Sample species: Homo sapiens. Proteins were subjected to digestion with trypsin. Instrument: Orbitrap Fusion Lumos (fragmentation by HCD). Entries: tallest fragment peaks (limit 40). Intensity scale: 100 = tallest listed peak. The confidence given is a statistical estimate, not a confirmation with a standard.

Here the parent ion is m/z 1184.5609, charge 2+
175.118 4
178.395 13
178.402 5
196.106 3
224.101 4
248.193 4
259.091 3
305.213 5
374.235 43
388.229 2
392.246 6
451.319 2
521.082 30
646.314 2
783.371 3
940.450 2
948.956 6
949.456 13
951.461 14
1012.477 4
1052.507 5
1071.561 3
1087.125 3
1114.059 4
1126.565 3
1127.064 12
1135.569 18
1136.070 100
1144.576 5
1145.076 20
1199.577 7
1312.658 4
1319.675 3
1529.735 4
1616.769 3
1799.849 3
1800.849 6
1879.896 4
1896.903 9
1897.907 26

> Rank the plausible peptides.
  [+304.2071]-S[+79.9663]PPSSSEIFTPAHEENVR	0.99

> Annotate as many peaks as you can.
[(1135.569, "precursor-H3PO4 2+"), (951.461, "y8"), (949.456, "y17 2+ isotope"), (1896.903, "y17"), (1199.577, "y10"), (1800.849, "y16 isotope"), (948.956, "y17 2+"), (1052.507, "y9"), (305.213, "intact tag"), (1312.658, "y11"), (175.118, "y1"), (1799.849, "y16"), (783.371, "y6"), (1071.561, "b8-H3PO4"), (1319.675, "b10-H3PO4"), (646.314, "y5"), (388.229, "y3")]

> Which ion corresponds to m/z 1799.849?
You are looking at y16 at m/z 1799.849, which corresponds to the last 16 residues (PSSSEIFTPAHEENVR), charge 1+.

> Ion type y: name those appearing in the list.
y1, y3, y5, y6, y8, y9, y10, y11, y16 and y17.

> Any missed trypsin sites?
There are none.

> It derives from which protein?
Mapk-regulated corepressor-interacting protein 1 (MCRIP1, C9JLW8), residues 21 to 38.